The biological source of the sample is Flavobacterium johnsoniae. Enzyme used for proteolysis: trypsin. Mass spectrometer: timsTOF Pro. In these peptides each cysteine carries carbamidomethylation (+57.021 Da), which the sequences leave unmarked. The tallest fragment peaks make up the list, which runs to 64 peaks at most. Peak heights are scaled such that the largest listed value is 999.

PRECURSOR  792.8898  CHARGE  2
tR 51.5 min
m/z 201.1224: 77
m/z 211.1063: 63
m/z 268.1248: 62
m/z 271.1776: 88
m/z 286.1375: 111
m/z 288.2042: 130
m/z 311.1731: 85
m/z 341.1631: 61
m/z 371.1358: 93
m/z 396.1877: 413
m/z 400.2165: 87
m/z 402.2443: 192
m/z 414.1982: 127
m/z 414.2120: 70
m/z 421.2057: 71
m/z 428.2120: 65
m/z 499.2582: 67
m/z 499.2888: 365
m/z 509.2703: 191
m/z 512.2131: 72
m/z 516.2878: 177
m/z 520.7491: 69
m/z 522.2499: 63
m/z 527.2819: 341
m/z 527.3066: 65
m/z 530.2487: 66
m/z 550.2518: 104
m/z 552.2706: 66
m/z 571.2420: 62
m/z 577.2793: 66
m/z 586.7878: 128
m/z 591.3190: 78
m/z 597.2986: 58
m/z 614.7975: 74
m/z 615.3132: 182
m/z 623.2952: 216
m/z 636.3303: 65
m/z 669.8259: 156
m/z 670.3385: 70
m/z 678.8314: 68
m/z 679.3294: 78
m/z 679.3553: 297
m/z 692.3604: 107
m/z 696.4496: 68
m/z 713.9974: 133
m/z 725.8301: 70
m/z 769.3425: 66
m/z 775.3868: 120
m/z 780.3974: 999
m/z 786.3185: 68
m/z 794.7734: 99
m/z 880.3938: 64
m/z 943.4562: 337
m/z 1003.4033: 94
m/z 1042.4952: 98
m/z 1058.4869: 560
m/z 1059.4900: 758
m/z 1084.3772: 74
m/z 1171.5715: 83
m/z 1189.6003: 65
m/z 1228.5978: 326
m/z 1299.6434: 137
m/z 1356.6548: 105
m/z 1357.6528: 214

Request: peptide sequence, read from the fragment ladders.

Precursor m/z 792.8898, charge 2+, neutral mass 1583.765 Da.

Reading from the C-terminal end, the y series starts at water plus a proton (19.018):
y2 288.2042: +269.1864 = a gap that could be L/I + R
y3 402.2443: +114.0401 = N
y4 516.2878: +114.0435 = N
y5 679.3553: +163.0675 = Y
y6 780.3974: +101.0421 = T
y7 943.4562: +163.0588 = Y
y8 1058.4869: +115.0307 = tentatively D
y9 1171.5715: +113.0846 = L/I
y10 1228.5978: +57.0263 = G
y11 1299.6434: +71.0456 = A
y12 1356.6548: +57.0114 = G
Beyond the last y ion, up to the whole peptide (MH+): 228.12 = a gap that could be D + L/I, or E + V

Beginning at a proton (1.007), read the b ions from the N-terminus:
b? 286.1375: +285.1302 = a gap that could be E + R, or V + W
b? 414.1982: +128.0607 = a gap that could be Q, or A + G
b? 527.2819: +113.0837 = L/I

Putting the steps together: {228.12}GAGL{115.0307}YTYNN{269.1864}. This is not a full sequence. L = Leu or Ile.

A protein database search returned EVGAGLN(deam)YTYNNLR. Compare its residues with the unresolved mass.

228.12: EV, 228.111 by calculation
115.0307: N(deam), 115.027 by calculation
269.1864: LR, 269.185 by calculation
Its calculated mass is 1583.758 Da, and the precursor gives 1583.765.

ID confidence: high, 99%
Identified fragments: 201.1224 -> a2, 211.1063 -> b2-18, 268.1248 -> b3-18, 271.1776 -> y2-17, 286.1375 -> b3, 288.2042 -> y2, 396.1877 -> b5-18, 402.2443 -> y3, 414.1982 -> b5, 499.2582 -> y4-17, 499.2888 -> a6, 509.2703 -> b6-18, 516.2878 -> y4, 520.7491 -> y8-18^2+, 527.2819 -> b6, 577.2793 -> y9-18^2+, 614.7975 -> y10^2+, 669.8259 -> y12-18^2+, 678.8314 -> y12^2+, 679.3294 -> y12^2+ isotope, 679.3553 -> y5, 780.3974 -> y6, 943.4562 -> y7, 1058.4869 -> y8, 1171.5715 -> y9, 1228.5978 -> y10, 1299.6434 -> y11, 1356.6548 -> y12